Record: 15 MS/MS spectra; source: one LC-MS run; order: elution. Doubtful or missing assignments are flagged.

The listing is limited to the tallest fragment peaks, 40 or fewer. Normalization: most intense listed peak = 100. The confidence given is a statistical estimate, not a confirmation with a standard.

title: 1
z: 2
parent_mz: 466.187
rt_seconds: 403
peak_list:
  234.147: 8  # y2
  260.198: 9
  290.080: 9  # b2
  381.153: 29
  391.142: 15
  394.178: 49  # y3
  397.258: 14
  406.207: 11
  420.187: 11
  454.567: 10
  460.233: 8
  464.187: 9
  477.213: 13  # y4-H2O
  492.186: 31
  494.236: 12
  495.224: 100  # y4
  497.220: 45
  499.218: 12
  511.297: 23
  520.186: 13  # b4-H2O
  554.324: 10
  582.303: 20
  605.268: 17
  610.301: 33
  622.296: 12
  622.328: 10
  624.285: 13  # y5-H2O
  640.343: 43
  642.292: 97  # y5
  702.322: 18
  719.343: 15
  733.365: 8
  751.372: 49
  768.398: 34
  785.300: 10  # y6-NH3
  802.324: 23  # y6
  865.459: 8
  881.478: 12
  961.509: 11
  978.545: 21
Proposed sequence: EC[+57.0215]FTC[+57.0215]SK (95%)
Mods: carbamidomethylation on C2 and carbamidomethylation on C5; Backbone bonds with an ion: 5 of 6; Measured neutral mass: 930.359 Da

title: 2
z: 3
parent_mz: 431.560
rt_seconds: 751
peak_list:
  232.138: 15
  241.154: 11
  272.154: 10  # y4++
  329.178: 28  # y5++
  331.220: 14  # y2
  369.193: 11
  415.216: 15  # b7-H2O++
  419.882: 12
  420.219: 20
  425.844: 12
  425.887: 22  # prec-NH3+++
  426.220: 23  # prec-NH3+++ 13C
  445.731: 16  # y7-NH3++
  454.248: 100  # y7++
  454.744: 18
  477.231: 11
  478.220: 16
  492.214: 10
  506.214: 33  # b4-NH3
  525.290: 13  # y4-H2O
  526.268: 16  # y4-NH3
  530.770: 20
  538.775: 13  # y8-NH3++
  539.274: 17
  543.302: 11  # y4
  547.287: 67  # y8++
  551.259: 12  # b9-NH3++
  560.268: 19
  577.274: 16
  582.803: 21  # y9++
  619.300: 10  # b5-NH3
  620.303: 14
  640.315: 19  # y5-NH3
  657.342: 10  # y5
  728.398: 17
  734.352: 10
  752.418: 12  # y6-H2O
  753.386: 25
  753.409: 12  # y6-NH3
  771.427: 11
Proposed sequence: QAWHINPDRR (98%)
Mods: none; Backbone bonds with an ion: 6 of 9; Measured neutral mass: 1291.658 Da

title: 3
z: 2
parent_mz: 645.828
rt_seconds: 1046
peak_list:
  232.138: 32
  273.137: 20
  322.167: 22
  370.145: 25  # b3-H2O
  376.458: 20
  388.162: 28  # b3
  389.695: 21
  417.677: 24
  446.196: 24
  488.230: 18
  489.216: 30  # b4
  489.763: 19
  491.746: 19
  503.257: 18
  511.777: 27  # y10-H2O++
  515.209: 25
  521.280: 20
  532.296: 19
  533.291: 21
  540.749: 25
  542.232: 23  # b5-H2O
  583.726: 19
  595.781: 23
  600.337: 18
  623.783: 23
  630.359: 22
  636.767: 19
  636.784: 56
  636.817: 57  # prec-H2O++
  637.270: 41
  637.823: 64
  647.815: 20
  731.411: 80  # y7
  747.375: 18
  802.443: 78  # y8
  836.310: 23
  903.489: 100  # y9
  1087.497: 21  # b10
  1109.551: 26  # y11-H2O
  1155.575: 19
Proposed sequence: YSHTASVLNNGK (65%) or another sequence or form (35%)
Measured neutral mass: 1289.641 Da

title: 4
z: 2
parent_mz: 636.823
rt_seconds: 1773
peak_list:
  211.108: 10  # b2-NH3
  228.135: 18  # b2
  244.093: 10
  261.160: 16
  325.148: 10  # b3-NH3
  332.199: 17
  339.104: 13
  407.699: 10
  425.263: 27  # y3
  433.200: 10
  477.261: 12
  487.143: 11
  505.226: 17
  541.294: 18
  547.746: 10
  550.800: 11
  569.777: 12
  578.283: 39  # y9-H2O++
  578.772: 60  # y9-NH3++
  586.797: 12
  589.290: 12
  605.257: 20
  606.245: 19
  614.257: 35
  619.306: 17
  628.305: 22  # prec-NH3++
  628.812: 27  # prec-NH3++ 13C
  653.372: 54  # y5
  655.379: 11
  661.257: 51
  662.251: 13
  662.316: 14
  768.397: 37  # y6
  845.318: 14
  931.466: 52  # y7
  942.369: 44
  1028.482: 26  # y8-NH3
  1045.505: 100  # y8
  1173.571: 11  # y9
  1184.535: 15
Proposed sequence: VQNYDLDLHR (98%)
Mods: none; Backbone bonds with an ion: 6 of 9; Measured neutral mass: 1271.631 Da

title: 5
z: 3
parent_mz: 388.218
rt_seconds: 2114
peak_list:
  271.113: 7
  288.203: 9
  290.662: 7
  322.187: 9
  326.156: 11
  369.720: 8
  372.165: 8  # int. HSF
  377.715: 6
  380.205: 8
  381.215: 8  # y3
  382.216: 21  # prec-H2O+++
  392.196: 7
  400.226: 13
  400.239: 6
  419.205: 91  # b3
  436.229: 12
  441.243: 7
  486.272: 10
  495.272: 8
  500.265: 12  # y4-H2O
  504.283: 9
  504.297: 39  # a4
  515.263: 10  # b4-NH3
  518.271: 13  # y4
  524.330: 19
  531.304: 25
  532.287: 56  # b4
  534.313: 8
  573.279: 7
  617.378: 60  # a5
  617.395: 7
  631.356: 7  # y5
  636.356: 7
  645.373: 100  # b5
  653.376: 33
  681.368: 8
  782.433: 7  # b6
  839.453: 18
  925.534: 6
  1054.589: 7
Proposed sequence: FRDILHSFK (80%) or another sequence or form (20%)
Measured neutral mass: 1161.632 Da

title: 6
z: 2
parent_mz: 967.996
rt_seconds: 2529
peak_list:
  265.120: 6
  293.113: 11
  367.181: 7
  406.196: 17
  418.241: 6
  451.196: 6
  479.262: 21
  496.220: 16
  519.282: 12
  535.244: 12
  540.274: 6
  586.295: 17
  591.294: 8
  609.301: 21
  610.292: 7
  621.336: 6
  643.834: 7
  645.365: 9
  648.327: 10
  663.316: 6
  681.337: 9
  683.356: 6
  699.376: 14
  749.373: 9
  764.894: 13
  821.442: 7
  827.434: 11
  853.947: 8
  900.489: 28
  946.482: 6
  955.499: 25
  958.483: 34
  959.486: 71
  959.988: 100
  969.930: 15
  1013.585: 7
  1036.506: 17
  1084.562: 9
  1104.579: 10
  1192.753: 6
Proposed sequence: unknown
Measured neutral mass: 1933.977 Da

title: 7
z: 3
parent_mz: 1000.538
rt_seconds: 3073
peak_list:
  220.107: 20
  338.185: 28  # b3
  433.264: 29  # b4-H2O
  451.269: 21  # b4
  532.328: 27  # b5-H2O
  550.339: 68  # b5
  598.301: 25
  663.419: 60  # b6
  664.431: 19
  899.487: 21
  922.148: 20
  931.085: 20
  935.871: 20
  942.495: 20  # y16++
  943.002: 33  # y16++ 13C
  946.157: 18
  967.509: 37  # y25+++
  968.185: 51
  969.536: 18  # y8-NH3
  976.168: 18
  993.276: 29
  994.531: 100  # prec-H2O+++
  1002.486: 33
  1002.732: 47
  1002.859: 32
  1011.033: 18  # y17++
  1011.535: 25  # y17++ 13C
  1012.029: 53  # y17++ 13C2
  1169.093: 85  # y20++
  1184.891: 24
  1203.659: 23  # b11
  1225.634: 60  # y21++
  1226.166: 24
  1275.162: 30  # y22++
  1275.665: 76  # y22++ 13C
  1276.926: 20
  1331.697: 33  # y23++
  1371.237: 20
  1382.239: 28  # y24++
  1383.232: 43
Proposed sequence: VHTIVISTQHSPQVTQEQLRDDLLNK (90%)
Mods: none; Backbone bonds with an ion: 9 of 25; Protein match: S-adenosylmethionine synthase (BJG266_LOCUS49016, A0A815ZK50); Measured neutral mass: 2998.592 Da

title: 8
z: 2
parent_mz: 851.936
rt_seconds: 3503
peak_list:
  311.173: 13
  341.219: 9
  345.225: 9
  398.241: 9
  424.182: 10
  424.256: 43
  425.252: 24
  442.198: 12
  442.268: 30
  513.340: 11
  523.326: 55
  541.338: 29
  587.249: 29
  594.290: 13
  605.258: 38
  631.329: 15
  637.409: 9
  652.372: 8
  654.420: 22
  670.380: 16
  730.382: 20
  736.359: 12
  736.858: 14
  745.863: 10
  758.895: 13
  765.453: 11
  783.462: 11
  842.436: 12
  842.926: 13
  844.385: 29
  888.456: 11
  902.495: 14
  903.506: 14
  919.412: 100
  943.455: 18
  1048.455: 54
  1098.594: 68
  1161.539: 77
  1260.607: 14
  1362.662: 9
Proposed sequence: no peptide assigned
Measured neutral mass: 1701.857 Da
Some peaks fit a peptide that may have been co-isolated: LVQTVIEPMAC[+57.0215]DGLR, charge 2, m/z 851.44; its peaks: b3 341.219, y3 345.225, b4 442.268, b5 541.338, b6 654.420, b7 783.462, y8 919.412, y9 1048.455, y10 1161.539, y11 1260.607

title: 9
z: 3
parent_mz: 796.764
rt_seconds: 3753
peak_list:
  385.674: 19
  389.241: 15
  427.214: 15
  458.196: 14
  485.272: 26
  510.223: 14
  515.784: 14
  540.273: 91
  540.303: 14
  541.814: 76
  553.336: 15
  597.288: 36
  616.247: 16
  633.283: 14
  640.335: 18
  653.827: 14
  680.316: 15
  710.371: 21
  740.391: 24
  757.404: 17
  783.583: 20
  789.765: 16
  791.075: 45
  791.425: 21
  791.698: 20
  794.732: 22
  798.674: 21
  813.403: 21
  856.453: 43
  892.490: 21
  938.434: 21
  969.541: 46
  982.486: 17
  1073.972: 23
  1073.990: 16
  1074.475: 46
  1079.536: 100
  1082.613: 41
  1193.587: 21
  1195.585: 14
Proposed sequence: no reliable match
Measured neutral mass: 2387.270 Da

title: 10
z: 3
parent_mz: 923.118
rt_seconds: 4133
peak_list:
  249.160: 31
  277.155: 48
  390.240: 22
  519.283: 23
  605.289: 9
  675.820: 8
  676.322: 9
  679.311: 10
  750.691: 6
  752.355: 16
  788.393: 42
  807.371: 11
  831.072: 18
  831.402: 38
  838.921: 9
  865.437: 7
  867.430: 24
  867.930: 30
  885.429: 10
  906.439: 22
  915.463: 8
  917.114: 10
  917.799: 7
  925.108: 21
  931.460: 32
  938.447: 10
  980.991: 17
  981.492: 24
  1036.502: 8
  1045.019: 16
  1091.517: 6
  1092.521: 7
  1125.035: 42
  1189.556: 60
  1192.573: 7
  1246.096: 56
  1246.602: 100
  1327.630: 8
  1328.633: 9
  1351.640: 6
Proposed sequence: none found
Measured neutral mass: 2766.332 Da

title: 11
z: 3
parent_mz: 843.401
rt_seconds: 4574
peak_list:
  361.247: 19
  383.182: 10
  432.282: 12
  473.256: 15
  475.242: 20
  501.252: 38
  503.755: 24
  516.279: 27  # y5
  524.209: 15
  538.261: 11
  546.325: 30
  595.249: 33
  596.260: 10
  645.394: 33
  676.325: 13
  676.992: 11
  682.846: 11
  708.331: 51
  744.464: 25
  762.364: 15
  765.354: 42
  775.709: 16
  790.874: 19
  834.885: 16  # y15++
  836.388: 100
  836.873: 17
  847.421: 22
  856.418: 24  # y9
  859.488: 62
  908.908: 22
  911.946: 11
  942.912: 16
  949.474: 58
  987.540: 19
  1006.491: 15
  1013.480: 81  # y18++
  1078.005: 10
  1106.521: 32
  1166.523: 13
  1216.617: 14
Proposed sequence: M[+15.9949]AVGQPLFC[+57.0215]DITWHPAGDPASNK (60%) or another sequence or form (40%)
Measured neutral mass: 2527.181 Da

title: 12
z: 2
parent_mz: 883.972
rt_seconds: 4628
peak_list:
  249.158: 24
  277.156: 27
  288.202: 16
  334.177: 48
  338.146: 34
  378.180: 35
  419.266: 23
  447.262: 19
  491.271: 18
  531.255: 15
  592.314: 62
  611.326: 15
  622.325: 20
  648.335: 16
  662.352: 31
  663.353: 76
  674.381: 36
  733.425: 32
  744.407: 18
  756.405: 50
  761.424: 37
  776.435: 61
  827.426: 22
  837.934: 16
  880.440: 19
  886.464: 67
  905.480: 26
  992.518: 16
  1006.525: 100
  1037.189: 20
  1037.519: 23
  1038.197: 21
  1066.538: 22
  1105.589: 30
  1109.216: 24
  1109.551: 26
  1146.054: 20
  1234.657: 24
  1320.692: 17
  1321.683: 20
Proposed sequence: no peptide assigned
Measured neutral mass: 1765.929 Da

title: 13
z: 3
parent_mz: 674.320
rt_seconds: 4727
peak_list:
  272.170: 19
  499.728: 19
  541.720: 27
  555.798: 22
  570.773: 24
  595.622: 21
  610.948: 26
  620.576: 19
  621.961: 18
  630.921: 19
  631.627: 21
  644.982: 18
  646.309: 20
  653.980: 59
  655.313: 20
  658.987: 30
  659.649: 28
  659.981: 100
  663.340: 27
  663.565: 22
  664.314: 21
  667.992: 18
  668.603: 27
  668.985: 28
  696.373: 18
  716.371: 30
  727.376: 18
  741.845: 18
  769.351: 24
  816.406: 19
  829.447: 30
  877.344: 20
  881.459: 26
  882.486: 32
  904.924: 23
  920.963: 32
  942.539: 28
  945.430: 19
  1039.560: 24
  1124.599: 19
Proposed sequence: not identified
Measured neutral mass: 2019.938 Da

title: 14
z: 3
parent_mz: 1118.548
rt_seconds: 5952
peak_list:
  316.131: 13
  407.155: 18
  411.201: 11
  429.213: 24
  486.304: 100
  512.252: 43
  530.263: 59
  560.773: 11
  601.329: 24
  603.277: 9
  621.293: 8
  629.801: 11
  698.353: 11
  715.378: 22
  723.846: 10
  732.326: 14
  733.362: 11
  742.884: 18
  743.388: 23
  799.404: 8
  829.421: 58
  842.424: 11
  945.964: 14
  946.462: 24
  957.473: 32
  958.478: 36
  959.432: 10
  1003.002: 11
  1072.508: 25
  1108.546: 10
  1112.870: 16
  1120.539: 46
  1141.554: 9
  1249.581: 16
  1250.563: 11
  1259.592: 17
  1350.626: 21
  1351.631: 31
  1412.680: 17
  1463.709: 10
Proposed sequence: no peptide assigned
Measured neutral mass: 3352.622 Da

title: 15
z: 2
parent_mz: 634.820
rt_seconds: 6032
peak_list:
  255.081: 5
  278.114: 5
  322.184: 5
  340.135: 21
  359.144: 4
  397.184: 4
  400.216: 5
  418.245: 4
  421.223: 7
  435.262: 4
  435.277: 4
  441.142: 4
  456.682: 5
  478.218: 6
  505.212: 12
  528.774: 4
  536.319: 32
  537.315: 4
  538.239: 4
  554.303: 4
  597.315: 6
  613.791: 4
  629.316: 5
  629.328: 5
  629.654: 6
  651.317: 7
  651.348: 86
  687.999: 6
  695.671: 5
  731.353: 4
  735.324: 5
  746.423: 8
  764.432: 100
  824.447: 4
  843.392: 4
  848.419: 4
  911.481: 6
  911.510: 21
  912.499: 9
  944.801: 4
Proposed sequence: no peptide assigned
Measured neutral mass: 1267.625 Da

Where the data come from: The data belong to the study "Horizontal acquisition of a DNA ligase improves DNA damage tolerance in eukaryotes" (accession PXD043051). Species of origin: Adineta vaga. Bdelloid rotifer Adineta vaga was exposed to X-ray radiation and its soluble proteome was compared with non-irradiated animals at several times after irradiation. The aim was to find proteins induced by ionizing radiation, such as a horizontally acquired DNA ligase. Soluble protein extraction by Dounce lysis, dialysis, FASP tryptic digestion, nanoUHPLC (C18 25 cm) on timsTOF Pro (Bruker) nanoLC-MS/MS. Sample conditions: material: whole animal soluble protein extract. The sample was digested using trypsin. Which instrument? timsTOF Pro.